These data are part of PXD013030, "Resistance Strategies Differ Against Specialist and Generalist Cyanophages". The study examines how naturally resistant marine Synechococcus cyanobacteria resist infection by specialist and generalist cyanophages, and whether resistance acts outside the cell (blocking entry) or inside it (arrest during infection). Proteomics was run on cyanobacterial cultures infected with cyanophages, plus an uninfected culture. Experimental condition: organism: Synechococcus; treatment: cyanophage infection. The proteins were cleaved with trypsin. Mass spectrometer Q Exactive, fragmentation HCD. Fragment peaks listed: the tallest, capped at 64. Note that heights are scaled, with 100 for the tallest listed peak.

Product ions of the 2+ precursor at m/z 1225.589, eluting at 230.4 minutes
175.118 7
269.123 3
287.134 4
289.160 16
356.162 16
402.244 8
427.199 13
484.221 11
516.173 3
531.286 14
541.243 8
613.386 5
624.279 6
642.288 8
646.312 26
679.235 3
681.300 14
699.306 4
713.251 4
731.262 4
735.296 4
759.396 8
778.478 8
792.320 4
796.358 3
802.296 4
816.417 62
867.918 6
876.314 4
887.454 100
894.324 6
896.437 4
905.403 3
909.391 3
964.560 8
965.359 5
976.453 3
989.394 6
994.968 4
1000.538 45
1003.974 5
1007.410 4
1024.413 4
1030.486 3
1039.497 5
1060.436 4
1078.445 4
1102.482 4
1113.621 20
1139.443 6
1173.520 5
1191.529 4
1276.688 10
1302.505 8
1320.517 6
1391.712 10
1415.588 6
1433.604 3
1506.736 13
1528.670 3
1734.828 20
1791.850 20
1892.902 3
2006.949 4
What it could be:
#1 C[+57.0215]LVAGGTGPMDDYLIAGLDEINR - 0.99
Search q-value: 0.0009 | Stretches of unproven order: C1-V3, P9-M10
Ions assigned: 175.118: y1, 287.134: int. AGGT, 289.160: y2, 402.244: y3, 531.286: y4, 646.312: y5, 735.296: int. PMDDYL, 759.396: y6, 816.417: y7, 867.918: y15(2+), 887.454: y8, 896.437: y16(2+), 994.968: y19-H2O(2+), 1000.538: y9, 1003.974: y19(2+), 1030.486: y20-H2O(2+), 1039.497: y20(2+), 1113.621: y10, 1276.688: y11, 1391.712: y12, 1506.736: y13, 1734.828: y15, 1791.850: y16, 1892.902: y17, 2006.949: y19